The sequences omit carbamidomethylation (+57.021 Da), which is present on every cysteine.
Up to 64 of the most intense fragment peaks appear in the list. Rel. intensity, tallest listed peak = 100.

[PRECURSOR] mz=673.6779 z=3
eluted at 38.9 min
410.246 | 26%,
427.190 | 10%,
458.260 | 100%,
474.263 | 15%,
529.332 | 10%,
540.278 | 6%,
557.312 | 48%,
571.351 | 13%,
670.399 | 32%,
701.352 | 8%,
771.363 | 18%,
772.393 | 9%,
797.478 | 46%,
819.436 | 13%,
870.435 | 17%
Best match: PALQFIQGTDEM(ox)TIPDVK
Reliability: high, 90%
Calculated mass: 2018.0030 Da | Mass error: +4.4 ppm | Intensity explained: 63% | Backbone bonds with an ion: 6 of 17 | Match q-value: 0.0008
Peak assignments:
458.260: y4+
557.312: b5+
670.399: b6+
410.246: b4+
571.351: y5+
819.436: y7+

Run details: The sample comes from Arabidopsis thaliana. Sample details: strain: Col-0; time: 2.5 weeks growth; medium: soil, 16 hour photoperiod. Digestion: trypsin. The instrument was Q Exactive.